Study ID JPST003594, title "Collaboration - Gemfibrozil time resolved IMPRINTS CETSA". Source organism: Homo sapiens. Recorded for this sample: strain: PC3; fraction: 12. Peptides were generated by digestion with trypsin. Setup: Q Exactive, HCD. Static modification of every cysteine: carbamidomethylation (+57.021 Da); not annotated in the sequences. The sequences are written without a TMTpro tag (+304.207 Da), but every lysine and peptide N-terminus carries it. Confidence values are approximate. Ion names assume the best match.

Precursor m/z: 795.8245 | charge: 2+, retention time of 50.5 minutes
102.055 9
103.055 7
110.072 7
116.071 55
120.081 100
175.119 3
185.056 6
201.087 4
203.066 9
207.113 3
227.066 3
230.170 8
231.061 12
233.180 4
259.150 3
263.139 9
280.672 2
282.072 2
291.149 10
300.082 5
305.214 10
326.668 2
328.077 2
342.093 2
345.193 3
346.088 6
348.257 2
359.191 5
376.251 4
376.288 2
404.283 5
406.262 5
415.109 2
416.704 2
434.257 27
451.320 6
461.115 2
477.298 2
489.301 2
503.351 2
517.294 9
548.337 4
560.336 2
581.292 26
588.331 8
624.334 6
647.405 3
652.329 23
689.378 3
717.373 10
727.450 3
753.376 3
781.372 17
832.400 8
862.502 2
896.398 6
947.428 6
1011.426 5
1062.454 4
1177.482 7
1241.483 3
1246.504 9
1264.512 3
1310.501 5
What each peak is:
y1	116.071
y2	263.139
b1	434.257
b2	581.292
b3	652.329
b4	781.372
b5	896.398
b6	1011.426
b8	1241.483
b2-64	517.294
b3-64	588.331
b4-64	717.373
b5-64	832.400
b6-64	947.428
b7-64	1062.454
b8-64	1177.482
b9-64	1264.512
b9-18	1310.501
a1	406.262
a3	624.334
a4	753.376
int(DS-18)	185.056
int(AE)	201.087
int(DS)	203.066
int(DD)	231.061
int(DDD)	346.088
int(DDDD)	461.115
imm. E	102.055
imm. F	120.081
intact tag	305.214
Proposed peptides: {"EM[Oxidation]AEDDDDSFP": "very high"}
Modifications: oxidation on M2
Formula: C59[13C]7H96N12[15N]2O29S
Calculated mass: 1589.6364 Da
Error: -1.2 ppm
Matched intensity: 76%
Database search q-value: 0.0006
From protein: 26S proteasome non-ATPase regulatory subunit 3 (PSMD3, O43242)
Observed mass: 1589.634 Da
Stretches of unproven order: none